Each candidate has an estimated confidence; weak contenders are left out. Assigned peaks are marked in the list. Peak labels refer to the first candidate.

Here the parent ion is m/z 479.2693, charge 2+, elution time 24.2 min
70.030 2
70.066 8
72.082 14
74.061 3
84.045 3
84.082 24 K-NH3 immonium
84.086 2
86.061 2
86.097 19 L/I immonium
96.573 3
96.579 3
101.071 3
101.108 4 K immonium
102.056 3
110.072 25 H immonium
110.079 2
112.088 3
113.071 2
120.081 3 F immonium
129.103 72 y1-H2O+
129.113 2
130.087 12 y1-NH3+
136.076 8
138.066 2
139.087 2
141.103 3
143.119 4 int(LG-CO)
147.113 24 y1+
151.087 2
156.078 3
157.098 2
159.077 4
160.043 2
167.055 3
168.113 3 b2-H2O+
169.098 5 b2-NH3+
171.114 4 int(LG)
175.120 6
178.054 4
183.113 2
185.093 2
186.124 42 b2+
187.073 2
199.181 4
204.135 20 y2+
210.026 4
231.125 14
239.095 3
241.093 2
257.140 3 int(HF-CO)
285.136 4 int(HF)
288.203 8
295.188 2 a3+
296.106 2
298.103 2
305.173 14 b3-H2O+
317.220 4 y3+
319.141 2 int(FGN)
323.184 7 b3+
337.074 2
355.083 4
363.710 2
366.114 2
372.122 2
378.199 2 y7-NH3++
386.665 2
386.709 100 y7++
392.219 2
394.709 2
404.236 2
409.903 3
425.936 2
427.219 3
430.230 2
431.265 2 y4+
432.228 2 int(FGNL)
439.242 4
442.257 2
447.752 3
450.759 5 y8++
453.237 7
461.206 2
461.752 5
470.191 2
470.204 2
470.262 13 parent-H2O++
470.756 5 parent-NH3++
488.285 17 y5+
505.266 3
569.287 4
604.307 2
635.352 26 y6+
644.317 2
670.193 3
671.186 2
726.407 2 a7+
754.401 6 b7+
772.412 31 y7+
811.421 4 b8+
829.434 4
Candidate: GKHFGNLGK
ID confidence: confident, 99%
Mods: none
Elemental formula: C43H68N14O11
Monoisotopic mass: 956.5192 Da
Precursor error: +5.1 ppm
Backbone bonds with an ion: 8 of 8
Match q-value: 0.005
Precursor neutral mass: 956.524 Da
Cleavage: one end was not made by the enzyme
Order not fixed by the main ion series: none

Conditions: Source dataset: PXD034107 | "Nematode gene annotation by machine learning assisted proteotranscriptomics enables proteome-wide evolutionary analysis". Sample from Caenorhabditis elegans. 75 µg protein per species run on 4-12% Bis-Tris gel, eight slices, in-gel trypsin digestion, C18 StageTip desalting; nanoLC C18 reversed phase, DDA HCD on Q Exactive Plus or Exploris 480, positive mode. Sample details: fraction: gel slice 7. Protease for the digest: trypsin. The fragments were produced by HCD.